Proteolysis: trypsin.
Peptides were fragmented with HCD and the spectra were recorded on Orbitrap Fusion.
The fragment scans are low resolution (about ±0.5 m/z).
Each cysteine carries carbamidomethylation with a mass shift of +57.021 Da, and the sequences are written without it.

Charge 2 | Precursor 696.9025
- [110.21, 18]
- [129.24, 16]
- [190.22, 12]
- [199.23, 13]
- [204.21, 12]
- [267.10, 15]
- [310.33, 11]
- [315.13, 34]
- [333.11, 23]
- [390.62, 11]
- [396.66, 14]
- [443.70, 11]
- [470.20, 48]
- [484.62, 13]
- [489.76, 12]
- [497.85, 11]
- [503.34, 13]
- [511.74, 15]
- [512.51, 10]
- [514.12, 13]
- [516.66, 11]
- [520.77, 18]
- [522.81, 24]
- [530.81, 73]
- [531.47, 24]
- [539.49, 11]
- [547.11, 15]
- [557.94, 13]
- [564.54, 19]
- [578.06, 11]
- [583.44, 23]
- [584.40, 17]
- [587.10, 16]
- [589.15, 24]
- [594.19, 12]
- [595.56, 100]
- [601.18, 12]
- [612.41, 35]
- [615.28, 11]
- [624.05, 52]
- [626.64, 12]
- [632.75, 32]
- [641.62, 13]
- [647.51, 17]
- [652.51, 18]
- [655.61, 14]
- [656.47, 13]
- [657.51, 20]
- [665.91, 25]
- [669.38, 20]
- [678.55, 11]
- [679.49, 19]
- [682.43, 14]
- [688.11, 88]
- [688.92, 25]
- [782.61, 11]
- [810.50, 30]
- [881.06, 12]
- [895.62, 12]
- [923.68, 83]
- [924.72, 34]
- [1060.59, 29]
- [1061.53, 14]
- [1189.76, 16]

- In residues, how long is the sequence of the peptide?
  Its length is 12 residues.

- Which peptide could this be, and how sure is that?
  LLRNDVVIHEGK
Chance of being right: 0.99

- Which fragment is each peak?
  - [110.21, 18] Imm-H
- [129.24, 16] none
- [190.22, 12] none
- [199.23, 13] a(2)
- [204.21, 12] y(2)
- [267.10, 15] none
- [310.33, 11] none
- [315.13, 34] y(3)-H2O
- [333.11, 23] y(3)
- [390.62, 11] none
- [396.66, 14] none
- [443.70, 11] none
- [470.20, 48] y(4)
- [484.62, 13] none
- [489.76, 12] none
- [497.85, 11] none
- [503.34, 13] none
- [511.74, 15] none
- [512.51, 10] none
- [514.12, 13] none
- [516.66, 11] none
- [520.77, 18] none
- [522.81, 24] none
- [530.81, 73] b(9)²⁺
- [531.47, 24] none
- [539.49, 11] none
- [547.11, 15] none
- [557.94, 13] none
- [564.54, 19] none
- [578.06, 11] none
- [583.44, 23] y(5)
- [584.40, 17] none
- [587.10, 16] none
- [589.15, 24] none
- [594.19, 12] none
- [595.56, 100] b(10)²⁺
- [601.18, 12] none
- [612.41, 35] b(5)
- [615.28, 11] none
- [624.05, 52] b(11)²⁺
- [626.64, 12] none
- [632.75, 32] none
- [641.62, 13] none
- [647.51, 17] none
- [652.51, 18] none
- [655.61, 14] none
- [656.47, 13] none
- [657.51, 20] none
- [665.91, 25] none
- [669.38, 20] none
- [678.55, 11] none
- [679.49, 19] none
- [682.43, 14] y(6)
- [688.11, 88] p-H2O²⁺
- [688.92, 25] none
- [782.61, 11] none
- [810.50, 30] b(7)
- [881.06, 12] none
- [895.62, 12] none
- [923.68, 83] b(8)
- [924.72, 34] b(8) iso1
- [1060.59, 29] b(9)
- [1061.53, 14] b(9) iso1
- [1189.76, 16] b(10)

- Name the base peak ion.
  The signal at m/z 595.56 corresponds to b(10)²⁺, namely the first 10 residues (LLRNDVVIHE), charge 2+.

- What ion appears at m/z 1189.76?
  The peak at m/z 1189.76 belongs to b(10), i.e. the first 10 residues (LLRNDVVIHE), charge 1+.

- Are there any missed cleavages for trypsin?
  The peptide has 1, after R3.

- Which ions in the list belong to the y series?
  y2, y3, y4, y5 and y6.